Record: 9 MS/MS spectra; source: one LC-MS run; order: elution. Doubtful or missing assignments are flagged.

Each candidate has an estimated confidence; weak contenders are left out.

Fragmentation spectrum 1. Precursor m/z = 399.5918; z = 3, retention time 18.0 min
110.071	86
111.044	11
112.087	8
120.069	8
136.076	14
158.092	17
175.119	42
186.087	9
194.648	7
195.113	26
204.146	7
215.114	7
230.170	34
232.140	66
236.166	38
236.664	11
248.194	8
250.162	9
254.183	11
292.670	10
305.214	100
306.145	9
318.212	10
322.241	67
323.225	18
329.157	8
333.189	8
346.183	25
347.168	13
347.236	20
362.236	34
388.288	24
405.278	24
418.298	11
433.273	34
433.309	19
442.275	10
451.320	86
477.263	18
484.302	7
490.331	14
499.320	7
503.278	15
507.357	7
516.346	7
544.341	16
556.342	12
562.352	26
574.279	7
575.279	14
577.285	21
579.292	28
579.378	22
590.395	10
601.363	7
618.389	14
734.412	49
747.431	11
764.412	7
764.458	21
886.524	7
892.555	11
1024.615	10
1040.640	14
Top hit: not identified

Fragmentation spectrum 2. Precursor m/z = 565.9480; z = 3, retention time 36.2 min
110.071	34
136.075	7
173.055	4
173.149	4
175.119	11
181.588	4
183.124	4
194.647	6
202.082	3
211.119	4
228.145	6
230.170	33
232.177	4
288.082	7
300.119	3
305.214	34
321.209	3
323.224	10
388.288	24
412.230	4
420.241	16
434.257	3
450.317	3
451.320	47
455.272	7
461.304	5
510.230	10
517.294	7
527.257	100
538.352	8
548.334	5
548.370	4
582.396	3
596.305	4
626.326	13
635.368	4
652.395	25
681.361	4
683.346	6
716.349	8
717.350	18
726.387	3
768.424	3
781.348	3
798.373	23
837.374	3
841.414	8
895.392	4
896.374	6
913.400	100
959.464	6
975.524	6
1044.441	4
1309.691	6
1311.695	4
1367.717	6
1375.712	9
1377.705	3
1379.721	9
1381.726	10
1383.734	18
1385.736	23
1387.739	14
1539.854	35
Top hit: RAPSDVGDDMSNK(+304.21)
Confidence: near certain, 99%
Species: Mus musculus
Annotation: internal GD = 173.055, internal SN = 202.082, b2-NH3 = 211.119, b2 = 228.145, internal GDD = 288.082, internal PSD = 300.119, whole tag = 305.214, b4 = 412.230, y1 = 451.320, b5-NH3 = 510.230, b5 = 527.257, y2-NH3 = 548.334, b6 = 626.326, y3-NH3 = 635.368, y3 = 652.395, b7 = 683.346, b8-NH3 = 781.348, b8 = 798.373, b9-H2O = 895.392, b9-NH3 = 896.374, b9 = 913.400, b10 = 1044.441

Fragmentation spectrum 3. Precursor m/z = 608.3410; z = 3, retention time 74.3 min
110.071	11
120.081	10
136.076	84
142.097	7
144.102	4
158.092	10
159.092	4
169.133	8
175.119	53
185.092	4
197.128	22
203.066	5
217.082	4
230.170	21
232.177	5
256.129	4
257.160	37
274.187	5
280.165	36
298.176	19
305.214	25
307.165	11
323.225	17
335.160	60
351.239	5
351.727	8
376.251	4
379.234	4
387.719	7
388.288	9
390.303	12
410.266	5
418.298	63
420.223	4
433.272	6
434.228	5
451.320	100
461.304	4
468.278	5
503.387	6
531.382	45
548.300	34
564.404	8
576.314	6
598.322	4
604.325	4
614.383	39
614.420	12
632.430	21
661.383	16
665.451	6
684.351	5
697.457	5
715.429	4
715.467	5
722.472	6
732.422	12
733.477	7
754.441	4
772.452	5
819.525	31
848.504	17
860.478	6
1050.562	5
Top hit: (+304.21)-LITTDSDGTYK(+304.21) selected as M+1
Confidence: near certain, 99%
Annotation: Imm-Y = 136.076, internal DS = 203.066, internal TD = 217.082, whole tag = 305.214, a1 = 390.303, b1 = 418.298, y1 = 451.320, a2 = 503.387, b2 = 531.382, y2 = 614.383, b3-H2O = 614.420, b3 = 632.430, y3 = 715.429, b4-H2O = 715.467, b4 = 733.477, y4-H2O = 754.441, y4 = 772.452, b5 = 848.504, b7 = 1050.562

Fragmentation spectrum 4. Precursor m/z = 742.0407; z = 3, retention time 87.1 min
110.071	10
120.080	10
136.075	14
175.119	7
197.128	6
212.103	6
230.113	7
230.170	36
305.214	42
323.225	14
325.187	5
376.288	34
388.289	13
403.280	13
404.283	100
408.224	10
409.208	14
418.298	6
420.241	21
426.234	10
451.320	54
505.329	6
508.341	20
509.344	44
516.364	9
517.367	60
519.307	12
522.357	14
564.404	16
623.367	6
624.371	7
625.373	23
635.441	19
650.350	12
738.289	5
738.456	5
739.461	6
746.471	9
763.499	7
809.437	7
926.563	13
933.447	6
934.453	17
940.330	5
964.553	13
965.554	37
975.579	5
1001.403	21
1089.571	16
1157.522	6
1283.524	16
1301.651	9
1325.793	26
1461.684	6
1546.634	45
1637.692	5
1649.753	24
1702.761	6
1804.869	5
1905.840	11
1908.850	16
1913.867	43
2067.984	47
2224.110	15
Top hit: (+304.21)-DVMIC(+57.02)PDTSLEDAK(+304.21), carrying a sodium ion in place of a proton (+21.982 Da) at an undetermined site
Confidence: toss-up, 40%
Other candidates: anything else (toss-up, 60%)
Annotation: whole tag = 305.214, b1 = 420.241, y1 = 451.320, y2-NH3 = 505.329, b2 = 519.307, y2 = 522.357, b3 = 650.350, b7 = 1157.522, y9 = 1301.651, y10 = 1461.684, b12 = 1702.761, y13 = 1804.869, prec = 2224.110

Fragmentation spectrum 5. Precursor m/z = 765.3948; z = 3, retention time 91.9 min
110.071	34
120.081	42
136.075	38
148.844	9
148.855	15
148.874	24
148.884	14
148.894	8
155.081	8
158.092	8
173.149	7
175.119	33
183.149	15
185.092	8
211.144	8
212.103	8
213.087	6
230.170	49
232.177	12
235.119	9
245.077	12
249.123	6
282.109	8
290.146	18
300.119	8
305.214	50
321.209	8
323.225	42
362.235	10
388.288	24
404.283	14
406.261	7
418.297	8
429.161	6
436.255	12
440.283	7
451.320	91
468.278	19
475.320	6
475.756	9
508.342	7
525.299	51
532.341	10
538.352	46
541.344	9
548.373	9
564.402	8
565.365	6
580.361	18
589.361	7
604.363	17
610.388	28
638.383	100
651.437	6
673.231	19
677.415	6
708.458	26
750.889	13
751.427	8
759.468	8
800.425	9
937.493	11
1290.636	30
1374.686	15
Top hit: (+304.21)-YGIPSDEEDEFGLSK(+304.21)
Confidence: near certain, 99%
Species: Mus musculus
Annotation: Imm-F = 120.081, Imm-Y = 136.075, internal PSD-H2O = 282.109, internal PSD = 300.119, whole tag = 305.214, internal PSDE = 429.161, a1 = 440.283, y1 = 451.320, b1 = 468.278, b2 = 525.299, y2 = 538.352, a3 = 610.388, b3 = 638.383, y3 = 651.437, internal PSDEED = 673.231, y4 = 708.458, b6 = 937.493

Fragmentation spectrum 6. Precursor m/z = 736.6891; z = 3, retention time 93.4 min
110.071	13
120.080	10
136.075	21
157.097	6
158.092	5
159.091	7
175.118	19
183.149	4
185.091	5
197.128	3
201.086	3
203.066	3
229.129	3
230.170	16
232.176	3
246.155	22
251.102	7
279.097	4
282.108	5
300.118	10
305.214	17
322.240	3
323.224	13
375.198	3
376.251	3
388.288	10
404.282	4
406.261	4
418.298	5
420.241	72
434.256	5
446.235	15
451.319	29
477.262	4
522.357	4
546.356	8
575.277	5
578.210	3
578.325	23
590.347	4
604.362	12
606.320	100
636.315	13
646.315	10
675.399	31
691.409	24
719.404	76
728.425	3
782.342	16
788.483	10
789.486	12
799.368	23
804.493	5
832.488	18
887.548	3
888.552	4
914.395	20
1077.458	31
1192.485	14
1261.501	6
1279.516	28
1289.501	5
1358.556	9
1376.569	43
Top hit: (+304.21)-DWILPSDYDH(+15.99)AEAEAR
Confidence: very likely, 90%
Species: Mus musculus
Annotation: Imm-H = 110.071, Imm-Y = 136.075, internal PS-CO = 157.097, y1-NH3 = 158.092, Imm-W = 159.091, y1 = 175.118, internal PS = 185.091, internal AE = 201.086, internal SD = 203.066, y2-NH3 = 229.129, y2 = 246.155, internal DY-CO = 251.102, internal DY = 279.097, internal PSD-H2O = 282.108, internal PSD = 300.118, whole tag = 305.214, y3 = 375.198, b1 = 420.241, y4 = 446.235, y5 = 575.277, internal PSDYD = 578.210, a2 = 578.325, b2 = 606.320, y6 = 646.315, a3 = 691.409, b3 = 719.404, y7-NH3 = 782.342, y7 = 799.368, a4 = 804.493, b4 = 832.488, y8 = 914.395, y9 = 1077.458, y10 = 1192.485, y11-H2O = 1261.501, y11 = 1279.516, y12-H2O = 1358.556, y12 = 1376.569

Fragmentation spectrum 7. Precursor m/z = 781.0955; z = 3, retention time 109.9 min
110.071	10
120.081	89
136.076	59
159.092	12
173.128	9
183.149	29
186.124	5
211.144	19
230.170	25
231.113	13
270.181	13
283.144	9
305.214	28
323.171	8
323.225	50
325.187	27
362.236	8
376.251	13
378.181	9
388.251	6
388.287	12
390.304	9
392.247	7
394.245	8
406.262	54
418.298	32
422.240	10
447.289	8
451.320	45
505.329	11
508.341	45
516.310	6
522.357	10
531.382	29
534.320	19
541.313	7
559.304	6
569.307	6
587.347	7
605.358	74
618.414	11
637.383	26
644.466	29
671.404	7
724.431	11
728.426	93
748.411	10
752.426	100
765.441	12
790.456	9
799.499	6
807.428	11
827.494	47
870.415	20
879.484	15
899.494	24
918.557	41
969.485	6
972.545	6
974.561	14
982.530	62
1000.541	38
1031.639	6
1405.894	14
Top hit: (+304.21)-AASAFFTYVSLNQEGK(+304.21)
Confidence: near certain, 99%
Species: Mus musculus
Annotation: Imm-F = 120.081, Imm-Y = 136.076, whole tag = 305.214, b1 = 376.251, b2 = 447.289, y1 = 451.320, y2 = 508.341, b3-H2O = 516.310, b3 = 534.320, b4-H2O = 587.347, b4 = 605.358, y3 = 637.383, a5 = 724.431, y4-NH3 = 748.411, b5 = 752.426, y4 = 765.441, y5 = 879.484, b6 = 899.494, a7 = 972.545, y6-H2O = 974.561, b7-H2O = 982.530, b7 = 1000.541

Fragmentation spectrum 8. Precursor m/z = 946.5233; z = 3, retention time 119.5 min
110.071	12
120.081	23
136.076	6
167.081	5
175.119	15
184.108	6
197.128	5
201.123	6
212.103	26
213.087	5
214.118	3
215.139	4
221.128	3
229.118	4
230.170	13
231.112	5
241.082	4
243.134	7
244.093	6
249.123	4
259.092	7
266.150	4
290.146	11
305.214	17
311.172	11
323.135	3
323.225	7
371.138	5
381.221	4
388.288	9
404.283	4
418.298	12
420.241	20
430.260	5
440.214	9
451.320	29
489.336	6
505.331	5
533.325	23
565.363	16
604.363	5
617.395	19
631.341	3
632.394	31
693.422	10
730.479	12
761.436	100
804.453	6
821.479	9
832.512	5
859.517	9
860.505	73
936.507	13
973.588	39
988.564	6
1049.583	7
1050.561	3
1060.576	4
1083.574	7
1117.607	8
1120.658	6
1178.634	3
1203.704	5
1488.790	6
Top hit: (+304.21)-DIVEVLFTQPNVELN(+0.98)QQNK(+304.21)
Confidence: near certain, 99%
Species: Mus musculus
Annotation: Imm-F = 120.081, internal PN-CO = 184.108, internal VE-CO = 201.123, internal PN = 212.103, internal NV = 214.118, internal EL-CO = 215.139, internal FT-CO = 221.128, internal VE = 229.118, internal FT-H2O = 231.112, internal EL = 243.134, internal N(+0.98)Q = 244.093, internal FT = 249.123, whole tag = 305.214, internal PNV = 311.172, b1 = 420.241, internal PNVE = 440.214, y1 = 451.320, a2 = 505.331, b2 = 533.325, y2 = 565.363, b3 = 632.394, y3 = 693.422, b4 = 761.436, y4-NH3 = 804.453, y4 = 821.479, a5 = 832.512, b5 = 860.505, y5 = 936.507, b6 = 973.588, y6 = 1049.583, b7 = 1120.658, y7 = 1178.634, b8-H2O = 1203.704, y10 = 1488.790

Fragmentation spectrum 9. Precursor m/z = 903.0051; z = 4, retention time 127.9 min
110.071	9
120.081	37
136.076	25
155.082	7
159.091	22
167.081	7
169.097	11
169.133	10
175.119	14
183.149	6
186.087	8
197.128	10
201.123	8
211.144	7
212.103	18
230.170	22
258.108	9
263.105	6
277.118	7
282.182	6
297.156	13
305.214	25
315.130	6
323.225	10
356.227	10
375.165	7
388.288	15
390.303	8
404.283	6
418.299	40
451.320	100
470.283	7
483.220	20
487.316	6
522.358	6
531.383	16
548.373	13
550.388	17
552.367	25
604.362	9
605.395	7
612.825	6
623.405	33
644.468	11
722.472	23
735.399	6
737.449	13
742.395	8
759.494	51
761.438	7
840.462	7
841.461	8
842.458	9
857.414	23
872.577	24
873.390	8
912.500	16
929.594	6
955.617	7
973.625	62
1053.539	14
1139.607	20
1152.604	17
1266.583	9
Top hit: (+304.21)-IILDLTPNYQGQNAWFLPAQADIVATK(+304.21)
Confidence: very likely, 90%
Species: Mus musculus
Annotation: Imm-F = 120.081, Imm-Y = 136.076, Imm-W = 159.091, internal PA = 169.097, internal LP-CO = 183.149, internal QG = 186.087, internal LP = 211.144, internal PN = 212.103, internal LPA = 282.182, internal PAQ = 297.156, whole tag = 305.214, internal QAD = 315.130, internal PNY = 375.165, a1 = 390.303, b1 = 418.299, y1 = 451.320, internal PAQAD = 483.220, b2 = 531.383, y2 = 552.367, y3-H2O = 605.395, y3 = 623.405, b3 = 644.468, y4 = 722.472, b4 = 759.494, b5 = 872.577, b6-H2O = 955.617, b6 = 973.625

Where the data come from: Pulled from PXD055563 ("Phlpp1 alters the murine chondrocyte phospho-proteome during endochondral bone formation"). The sample comes from Mus musculus. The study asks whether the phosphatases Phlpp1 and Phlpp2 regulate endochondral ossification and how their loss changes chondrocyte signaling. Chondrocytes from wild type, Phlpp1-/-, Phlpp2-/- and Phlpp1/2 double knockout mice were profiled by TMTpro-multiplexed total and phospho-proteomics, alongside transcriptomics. The sample: material: chondrocytes; extract: total protein (unenriched); fraction: 07. The digest was prepared with trypsin. Data acquired on Orbitrap Fusion Lumos.